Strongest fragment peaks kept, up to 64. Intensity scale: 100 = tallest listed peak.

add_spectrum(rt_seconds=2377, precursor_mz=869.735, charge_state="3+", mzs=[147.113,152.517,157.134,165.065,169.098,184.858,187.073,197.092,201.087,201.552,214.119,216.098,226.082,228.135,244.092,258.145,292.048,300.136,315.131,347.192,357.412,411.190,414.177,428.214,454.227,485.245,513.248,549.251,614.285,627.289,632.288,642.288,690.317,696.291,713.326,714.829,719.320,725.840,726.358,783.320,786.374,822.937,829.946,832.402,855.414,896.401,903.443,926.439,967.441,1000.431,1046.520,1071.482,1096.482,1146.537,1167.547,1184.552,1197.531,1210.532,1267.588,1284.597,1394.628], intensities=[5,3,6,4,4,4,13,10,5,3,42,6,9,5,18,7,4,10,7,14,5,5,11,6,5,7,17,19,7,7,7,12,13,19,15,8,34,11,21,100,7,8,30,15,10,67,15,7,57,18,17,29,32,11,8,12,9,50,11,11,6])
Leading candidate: VNPW[Oxidation]NVEATGEALNEALSM[Oxidation]SDAEK, 70% / VNP[Oxidation]WNVEATGEALNEALSM[Oxidation]SDAEK, 5% / something unlisted, 25%
Annotation, taking the likeliest candidate:
147.113	y1+ +K
347.192	y3+ +AE
549.251	y5+ +SD
696.291	y6+ +M[Oxidation]
783.320	y7+ +S
896.401	y8+ +L
967.441	y9+ +A
1096.482	y10+ +E
1210.532	y11+ +N
1197.531	y22++
214.119	b2+ +VN
513.248	b4+ +PW[Oxidation]
627.289	b5+ +N
726.358	b6+ +V
926.439	b8+ +EA
1284.597	b12+
258.145	y2-H2O+
632.288	y6-CH4SO+
719.320	y7-CH4SO+
832.402	y8-CH4SO+
903.443	y9-CH4SO+
197.092	b2-NH3+
187.073	internal-GE
201.087	internal-EA
216.098	internal-NE-CO
226.082	internal-NE-H2O
228.135	internal-LN
244.092	internal-NE
300.136	internal-PW[Oxidation]
315.131	internal-NEA
414.177	internal-NPW[Oxidation]
428.214	internal-EALN
642.288	internal-PW[Oxidation]NVE
713.326	internal-PW[Oxidation]NVEA

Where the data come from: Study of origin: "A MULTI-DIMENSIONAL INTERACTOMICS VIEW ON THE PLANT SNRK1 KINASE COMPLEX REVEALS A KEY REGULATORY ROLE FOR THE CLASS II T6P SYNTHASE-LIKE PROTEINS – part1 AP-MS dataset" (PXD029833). The sample comes from Arabidopsis thaliana. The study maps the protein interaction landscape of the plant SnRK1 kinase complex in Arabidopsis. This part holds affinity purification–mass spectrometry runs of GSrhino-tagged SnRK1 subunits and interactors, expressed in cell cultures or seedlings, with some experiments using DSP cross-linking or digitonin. Proteolysis was carried out with trypsin.